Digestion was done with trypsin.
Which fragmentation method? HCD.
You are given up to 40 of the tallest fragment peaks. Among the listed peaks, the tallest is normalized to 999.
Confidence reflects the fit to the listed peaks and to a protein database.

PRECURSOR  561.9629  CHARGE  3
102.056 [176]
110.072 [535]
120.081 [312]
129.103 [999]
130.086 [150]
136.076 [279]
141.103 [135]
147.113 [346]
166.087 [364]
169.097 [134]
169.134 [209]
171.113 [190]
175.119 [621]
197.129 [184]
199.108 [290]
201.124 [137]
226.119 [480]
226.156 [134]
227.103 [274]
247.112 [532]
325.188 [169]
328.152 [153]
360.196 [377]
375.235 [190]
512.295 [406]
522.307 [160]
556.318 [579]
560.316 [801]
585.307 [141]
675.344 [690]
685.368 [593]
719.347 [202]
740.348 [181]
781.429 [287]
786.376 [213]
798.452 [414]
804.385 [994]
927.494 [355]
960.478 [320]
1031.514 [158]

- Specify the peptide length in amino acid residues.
  16 amino acid residues.

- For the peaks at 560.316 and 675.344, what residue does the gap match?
  The match is aspartate (D): gap 115.028, residue mass 115.027.

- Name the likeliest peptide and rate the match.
  - VM[Oxidation]IPVPAGVEDGQTVR (prob. 0.99)

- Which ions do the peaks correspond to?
  immonium E 102.056, int(PA-CO) 141.103, int(PA) 169.097, int(PV-CO) 169.134, y1 175.119, int(PV) 197.129, int(TV) 201.124, int(PAG) 226.119, b2 247.112, int(VPAG) 325.188, b3 360.196, y3 375.235, b5 556.318, y5 560.316, y6 675.344, b8 781.429, y7-H2O 786.376, y7 804.385, y9 960.478, y10 1031.514